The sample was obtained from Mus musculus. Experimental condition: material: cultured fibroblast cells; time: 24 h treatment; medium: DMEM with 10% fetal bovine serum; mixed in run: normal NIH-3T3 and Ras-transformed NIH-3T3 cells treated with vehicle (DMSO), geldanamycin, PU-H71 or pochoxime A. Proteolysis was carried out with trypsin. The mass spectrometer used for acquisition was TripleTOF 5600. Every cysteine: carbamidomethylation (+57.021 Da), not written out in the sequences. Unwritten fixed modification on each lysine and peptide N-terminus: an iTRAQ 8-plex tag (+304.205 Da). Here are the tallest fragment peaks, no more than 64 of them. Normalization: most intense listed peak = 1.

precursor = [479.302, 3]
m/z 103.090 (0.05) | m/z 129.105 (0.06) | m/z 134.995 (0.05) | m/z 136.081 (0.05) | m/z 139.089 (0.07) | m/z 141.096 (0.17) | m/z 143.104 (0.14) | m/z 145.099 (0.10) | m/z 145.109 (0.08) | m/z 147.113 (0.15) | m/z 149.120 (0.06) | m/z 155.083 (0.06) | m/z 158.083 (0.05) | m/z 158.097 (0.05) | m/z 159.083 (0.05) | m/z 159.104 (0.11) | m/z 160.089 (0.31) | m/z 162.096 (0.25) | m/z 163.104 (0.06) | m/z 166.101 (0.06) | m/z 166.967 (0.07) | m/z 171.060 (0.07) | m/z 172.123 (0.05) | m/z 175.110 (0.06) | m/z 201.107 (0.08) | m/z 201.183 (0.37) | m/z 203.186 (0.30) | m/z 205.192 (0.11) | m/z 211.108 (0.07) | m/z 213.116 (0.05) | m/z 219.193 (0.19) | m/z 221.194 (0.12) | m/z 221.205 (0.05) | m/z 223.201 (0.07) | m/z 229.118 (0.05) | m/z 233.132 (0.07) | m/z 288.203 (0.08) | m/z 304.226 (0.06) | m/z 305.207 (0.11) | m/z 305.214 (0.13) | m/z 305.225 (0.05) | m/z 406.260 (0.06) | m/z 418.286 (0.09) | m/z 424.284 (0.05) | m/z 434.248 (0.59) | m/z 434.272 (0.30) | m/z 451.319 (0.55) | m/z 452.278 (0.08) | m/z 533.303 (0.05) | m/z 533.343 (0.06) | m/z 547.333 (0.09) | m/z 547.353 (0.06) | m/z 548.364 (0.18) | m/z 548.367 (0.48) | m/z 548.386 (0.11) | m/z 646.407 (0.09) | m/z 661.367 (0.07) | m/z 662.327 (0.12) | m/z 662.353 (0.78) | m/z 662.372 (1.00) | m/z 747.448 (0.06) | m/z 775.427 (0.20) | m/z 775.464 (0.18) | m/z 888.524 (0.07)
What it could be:
  EIDLIPK | 98%
PTMs: only the fixed ones
Calculated monoisotopic mass: 1434.8907 Da
Matched intensity: 32%
Bonds covered: 6 of 6
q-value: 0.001
Protein match: WASH complex subunit 2 (Washc2, Q6PGL7)
Taxon: Mus musculus
Residues the ladder does not order: none
Peaks accounted for: a1 406.260; b1 434.248; y1 451.319; b2 547.333; y2 548.367; b3 662.372; a4 747.448; b4 775.464; b5 888.524